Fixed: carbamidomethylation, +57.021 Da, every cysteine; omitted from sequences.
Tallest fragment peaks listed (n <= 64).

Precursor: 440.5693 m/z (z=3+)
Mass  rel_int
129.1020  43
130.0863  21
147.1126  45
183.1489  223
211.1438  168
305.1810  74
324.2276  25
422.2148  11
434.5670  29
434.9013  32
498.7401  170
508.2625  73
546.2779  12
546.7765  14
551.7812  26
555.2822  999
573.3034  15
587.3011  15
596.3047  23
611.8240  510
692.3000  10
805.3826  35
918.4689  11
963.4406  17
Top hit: PLLGFRESDSAK 0.99
Modifications: none; Molecular formula: C58H94N16O19; Order not fixed by the main ion series: G4-D9
Fragment assignments: y1-H2O at 129.1020, y1-NH3 at 130.0863, y1 at 147.1126, a2 at 183.1489, b2 at 211.1438, y3 at 305.1810, b3 at 324.2276, precursor-H2O(3+) at 434.5670, precursor-H2O(3+) iso1 at 434.9013, y9(2+) at 498.7401, b9(2+) at 508.2625, y10-H2O(2+) at 546.2779, y10-H2O(2+) iso1 at 546.7765, b10(2+) at 551.7812, y10(2+) at 555.2822, b11(2+) at 587.3011, y11(2+) at 611.8240

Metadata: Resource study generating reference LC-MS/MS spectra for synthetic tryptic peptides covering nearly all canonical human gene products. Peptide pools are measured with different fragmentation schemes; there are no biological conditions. Fragmentation mode: HCD. No biological sample was used; the peptides were synthesised.